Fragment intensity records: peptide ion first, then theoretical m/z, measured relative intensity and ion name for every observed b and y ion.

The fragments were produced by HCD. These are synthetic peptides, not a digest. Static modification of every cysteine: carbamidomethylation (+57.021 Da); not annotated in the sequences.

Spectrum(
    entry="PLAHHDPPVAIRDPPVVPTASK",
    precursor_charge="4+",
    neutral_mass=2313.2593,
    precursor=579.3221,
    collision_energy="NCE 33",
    mass=[147.113,211.144,234.145,252.145,278.653,282.181,305.182,336.167,384.693,406.230,419.240,433.219,473.921,482.754,503.282,506.272,516.303,538.623,548.654,556.299,602.351,632.683,671.326,675.891,678.369,701.419,702.048,710.378,725.425,739.743,758.905,768.379,773.951,807.431,822.478,856.965,879.991,895.525,906.499,948.521,1010.552,1419.749],
    rel=[0.318,0.148,0.159,0.159,0.057,0.045,0.125,1.000,0.182,0.080,0.216,0.080,0.125,0.045,0.898,0.148,0.148,0.034,0.591,0.114,0.182,0.125,0.716,0.216,0.080,0.034,0.125,0.159,0.307,0.102,0.307,0.102,0.523,0.034,0.977,0.330,0.045,0.352,0.125,0.068,0.034,0.034],
    ion=["y1","b2","y2","y5^2","b5^2","b3","y3","b6^2","b7^2","y4","b4","b8^2","b13^3","b9^2","y5","b14^3","y15^3","b15^3","y16^3","b5","y6","y18^3","b6","y13^2","y19^3","y7","y20^3","b13^2","y14^2","y21^3","b14^2","b7","y15^2","b15^2","y16^2","b16^2","y17^2","y9","b17^2","y18^2","y10","b13"]
)

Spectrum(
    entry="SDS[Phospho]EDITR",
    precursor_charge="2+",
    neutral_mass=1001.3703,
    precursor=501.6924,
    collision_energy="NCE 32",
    mass=[175.119,203.066,276.167,389.251,504.278,633.320],
    rel=[0.370,0.060,0.390,0.410,1.000,0.370],
    ion=["y1","b2","y2","y3","y4","y5"]
)

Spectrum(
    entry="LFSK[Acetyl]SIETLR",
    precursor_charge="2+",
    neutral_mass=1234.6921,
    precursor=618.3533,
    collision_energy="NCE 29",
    mass=[175.119,261.160,288.203,348.192,389.251,444.761,488.277,518.297,561.811,605.329,631.377,718.413,888.515,975.547,1122.615],
    rel=[0.060,0.250,0.030,0.050,0.100,0.080,0.190,0.190,0.170,0.010,0.170,0.700,0.200,1.000,0.080],
    ion=["y1","b2","y2","b3","y3","y7^2","y8^2","b4","y9^2","b5","y5","b6","y7","y8","y9"]
)

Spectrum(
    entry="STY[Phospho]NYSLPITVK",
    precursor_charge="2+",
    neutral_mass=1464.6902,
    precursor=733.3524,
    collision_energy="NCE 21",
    mass=[147.113,189.087,246.181,347.229,432.117,546.160,557.366,639.312,670.450,689.836,709.223,757.482,796.255,909.339,920.545,1034.588,1119.476,1220.523,1277.618,1319.592],
    rel=[0.120,0.120,0.060,0.200,0.110,0.130,1.000,0.080,0.210,0.060,0.330,0.700,0.100,0.260,0.170,0.180,0.070,0.010,0.200,0.040],
    ion=["y1","b2","y2","y3","b3","b4","y5","y10^2","y6","y11^2","b5","y7","b6","b7","y8","y9","b9","b10","y10","b11"]
)

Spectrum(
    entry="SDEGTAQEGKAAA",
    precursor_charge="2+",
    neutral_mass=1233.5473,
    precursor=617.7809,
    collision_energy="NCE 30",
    mass=[161.092,203.066,232.129,332.109,360.224,389.130,417.246,490.178,502.220,516.751,537.739,546.288,561.215,573.257,674.347,689.274,745.384,818.316,846.432,875.338,903.453,1003.433,1032.496,1074.470],
    rel=[0.340,1.000,0.110,0.330,0.140,0.190,0.480,0.210,0.090,0.140,0.280,0.430,0.110,0.080,0.470,0.110,0.660,0.090,0.220,0.060,0.540,0.100,0.150,0.270],
    ion=["y2","b2","y3","b3","y4","b4","y5","b5","b10^2","y11^2","b11^2","y6","b6","b12^2","y7","b7","y8","b8","y9","b9","y10","b10","y11","b11"]
)

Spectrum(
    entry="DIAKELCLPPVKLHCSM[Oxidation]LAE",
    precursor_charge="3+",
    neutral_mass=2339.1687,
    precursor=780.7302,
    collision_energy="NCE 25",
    mass=[148.060,219.098,229.118,300.155,332.182,415.707,428.250,472.250,520.776,557.293,602.297,699.349,807.955,830.408,835.907,887.971,892.449,931.487,943.492,956.970,1005.004,1021.018,1056.536,1061.547,1097.065,1300.639],
    rel=[0.349,0.279,0.314,0.116,0.116,0.174,0.070,0.221,0.116,0.128,0.058,1.000,0.209,0.360,0.116,0.105,0.105,0.116,0.884,0.174,0.221,0.140,0.233,0.279,0.116,0.105],
    ion=["y1","y2","b2","b3","y3","b7^2","b4","b8^2","b9^2","b5","y10^2","y12^2","b14^2","b7","y14^2","b15^2","y15^2","b16^2","b8","y16^2","b17^2","y17^2","y18^2","b18^2","b19^2","y11"]
)

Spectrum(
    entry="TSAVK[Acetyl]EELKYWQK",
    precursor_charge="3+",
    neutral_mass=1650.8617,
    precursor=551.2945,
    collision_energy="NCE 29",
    mass=[147.113,189.087,260.124,275.171,433.250,461.251,562.293,624.314,647.346,696.880,732.398,752.409,775.914,865.493,994.536,1123.578,1293.684],
    rel=[0.070,0.200,0.040,0.040,0.040,0.050,0.060,0.100,0.600,0.500,1.000,0.060,0.390,0.040,0.050,0.100,0.040],
    ion=["y1","b2","b3","y2","y6^2","y3","y8^2","y4","y9^2","y10^2","y11^2","y5","y12^2","y6","y7","y8","y9"]
)

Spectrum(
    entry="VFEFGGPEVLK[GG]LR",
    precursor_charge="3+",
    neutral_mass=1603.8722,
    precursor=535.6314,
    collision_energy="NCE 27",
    mass=[175.119,247.144,265.674,288.203,322.216,371.750,376.187,484.798,513.309,523.255,530.341,541.819,580.277,615.354,637.298,643.425,679.875,734.351,742.493,753.409,863.393,871.536,962.462,968.589,1025.610,1082.632,1229.700],
    rel=[0.160,0.600,0.030,0.350,0.180,0.070,0.190,0.530,0.220,0.040,0.760,0.330,0.020,0.590,0.140,1.000,0.430,0.020,0.330,0.300,0.180,0.080,0.070,0.160,0.080,0.160,0.040],
    ion=["y1","b2","y3^2","y2","y4^2","y5^2","b3","y7^2","y8^2","b4","y3","y9^2","b5","y10^2","b6","y4","y11^2","b7","y5","y12^2","b8","y6","b9","y7","y8","y9","y10"]
)

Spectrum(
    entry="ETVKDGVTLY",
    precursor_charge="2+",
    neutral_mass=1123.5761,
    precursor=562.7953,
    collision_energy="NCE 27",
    mass=[182.081,231.098,295.165,330.166,396.213,415.716,458.261,472.258,573.288,630.309,729.378,795.425,830.425,894.493,943.509,995.541],
    rel=[1.000,0.060,0.360,0.010,0.040,0.040,0.050,0.030,0.040,0.020,0.160,0.180,0.480,0.100,0.210,0.010],
    ion=["y1","b2","y2","b3","y3","b8^2","b4","b9^2","b5","b6","b7","y7","b8","y8","b9","y9"]
)

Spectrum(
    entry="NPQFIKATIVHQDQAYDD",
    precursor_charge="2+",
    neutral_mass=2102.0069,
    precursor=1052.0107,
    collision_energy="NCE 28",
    mass=[212.103,340.162,487.230,600.314,689.385,728.409,799.446,810.928,846.447,854.316,927.979,946.463,985.492,991.375,994.989,1013.578,1090.444,1112.646,1249.705,1304.575,1375.612,1492.791,1503.707,1616.792],
    rel=[0.100,0.460,0.600,0.360,0.110,0.110,0.140,0.400,0.900,0.120,0.420,0.210,1.000,0.630,0.670,0.170,0.280,0.200,0.150,0.270,0.280,0.130,0.200,0.180],
    ion=["b2","b3","b4","b5","b12^2","b6","b7","b14^2","b15^2","y7","b16^2","y16^2","b17^2","y8","y17^2","b9","y9","b10","b11","y11","y12","b13","y13","y14"]
)

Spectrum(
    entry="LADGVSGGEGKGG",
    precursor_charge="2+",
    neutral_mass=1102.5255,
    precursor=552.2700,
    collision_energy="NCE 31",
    mass=[133.061,185.128,261.156,300.155,318.177,357.177,447.220,456.245,504.241,543.277,561.263,600.299,648.295,747.363,786.363,804.385,843.384,919.412,990.449],
    rel=[0.040,0.350,0.070,0.160,0.150,0.140,0.050,0.080,0.090,0.080,0.260,0.020,1.000,0.080,0.020,0.250,0.030,0.580,0.210],
    ion=["y2","b2","y3","b3","y4","b4","y5","b5","y6","b6","y7","b7","y8","y9","b9","y10","b10","y11","y12"]
)